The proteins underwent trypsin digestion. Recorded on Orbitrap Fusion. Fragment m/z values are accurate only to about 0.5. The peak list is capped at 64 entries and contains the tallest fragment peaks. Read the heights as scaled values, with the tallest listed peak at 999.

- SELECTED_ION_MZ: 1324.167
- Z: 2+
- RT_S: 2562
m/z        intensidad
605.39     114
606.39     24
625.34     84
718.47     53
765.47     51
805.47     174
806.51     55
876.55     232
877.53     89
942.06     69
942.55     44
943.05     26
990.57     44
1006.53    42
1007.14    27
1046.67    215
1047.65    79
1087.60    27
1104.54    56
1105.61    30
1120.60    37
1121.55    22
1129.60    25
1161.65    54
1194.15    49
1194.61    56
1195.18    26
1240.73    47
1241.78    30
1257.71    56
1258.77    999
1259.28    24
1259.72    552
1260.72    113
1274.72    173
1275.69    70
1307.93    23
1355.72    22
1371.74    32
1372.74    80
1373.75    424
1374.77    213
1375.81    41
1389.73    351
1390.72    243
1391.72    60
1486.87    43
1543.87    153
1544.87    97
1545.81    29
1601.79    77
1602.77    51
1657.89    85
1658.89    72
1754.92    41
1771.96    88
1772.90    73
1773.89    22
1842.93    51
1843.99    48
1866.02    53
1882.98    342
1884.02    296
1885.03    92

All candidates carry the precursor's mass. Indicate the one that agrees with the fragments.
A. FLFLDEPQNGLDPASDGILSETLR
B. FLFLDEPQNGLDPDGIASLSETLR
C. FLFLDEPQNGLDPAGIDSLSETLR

B fits best. Ion types: b and y; matched: 18 for A, 24 for B and 20 for C.

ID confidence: 99%
Explained peaks:
  1258.77 y12
  1373.75 y13
  1389.73 b12
  1882.98 y18
  1884.02 y18 isotope
  1390.72 b12 isotope
  876.55 y8
  1046.67 y10
  1374.77 y13 isotope
  805.47 y7
  1274.72 b11
  1543.87 y15
  605.39 y5
  1544.87 y15 isotope
  877.53 y8 isotope
  1771.96 b16
  1657.89 y16
  1372.74 b12-NH3
  1047.65 y10 isotope
  1601.79 b14
  1772.90 b16 isotope
  1275.69 b11 isotope
  942.06 y18++
  1257.71 b11-NH3
  1104.54 b9
  806.51 y7 isotope
  1866.02 y18-NH3
  718.47 y6
  1602.77 b14 isotope
  1842.93 b17
  765.47 b6
  1194.15 y22++
  1843.99 b17 isotope
  1240.73 y12-H2O
  990.57 b8
  1006.53 y19++
  1754.92 b16-NH3
  1120.60 y21++
  1371.74 b12-H2O
  1105.61 b9 isotope
  1087.60 b9-NH3
  606.39 y5 isotope
  1355.72 y13-H2O